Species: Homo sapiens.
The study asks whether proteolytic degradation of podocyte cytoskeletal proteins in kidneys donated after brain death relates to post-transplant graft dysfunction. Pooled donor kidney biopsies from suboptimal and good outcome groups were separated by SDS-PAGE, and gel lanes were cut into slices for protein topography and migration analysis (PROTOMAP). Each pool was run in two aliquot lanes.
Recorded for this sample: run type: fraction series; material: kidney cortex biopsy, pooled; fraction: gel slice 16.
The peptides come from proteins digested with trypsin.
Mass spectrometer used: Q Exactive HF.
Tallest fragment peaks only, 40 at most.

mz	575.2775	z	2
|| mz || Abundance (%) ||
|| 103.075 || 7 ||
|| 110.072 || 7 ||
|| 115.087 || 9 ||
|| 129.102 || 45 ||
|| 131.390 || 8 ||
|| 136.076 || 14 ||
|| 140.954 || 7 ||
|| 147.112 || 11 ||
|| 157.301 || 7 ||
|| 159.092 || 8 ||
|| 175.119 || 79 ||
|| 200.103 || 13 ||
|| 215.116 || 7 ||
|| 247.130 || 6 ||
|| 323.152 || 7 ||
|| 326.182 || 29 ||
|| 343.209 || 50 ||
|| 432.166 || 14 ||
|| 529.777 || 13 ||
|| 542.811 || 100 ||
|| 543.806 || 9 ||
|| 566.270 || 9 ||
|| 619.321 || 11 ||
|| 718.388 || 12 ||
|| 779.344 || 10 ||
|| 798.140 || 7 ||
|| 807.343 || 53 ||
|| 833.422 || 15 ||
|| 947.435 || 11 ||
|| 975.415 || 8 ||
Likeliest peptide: C(cam)RDVFEPAR - almost certain
Modified residues: carbamidomethylation on C1
Molecular formula: C48H76N16O15S
Theoretical neutral mass: 1148.5397 Da
Error: +0.7 ppm
Intensity explained: 46%
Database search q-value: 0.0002
Protein: ADP-ribosylhydrolase ARH3 (ADPRS, Q9NX46)
Residues: 132-140
Order taken from the database: C1-R2, F5-E6, P7-A8
Ion assignments: 175.119 (y1) | 807.343 (b6) | 343.209 (y3) | 326.182 (y3-NH3) | 833.422 (y7) | 432.166 (b3) | 718.388 (y6) | 619.321 (y5) | 566.270 (parent-H2O^2)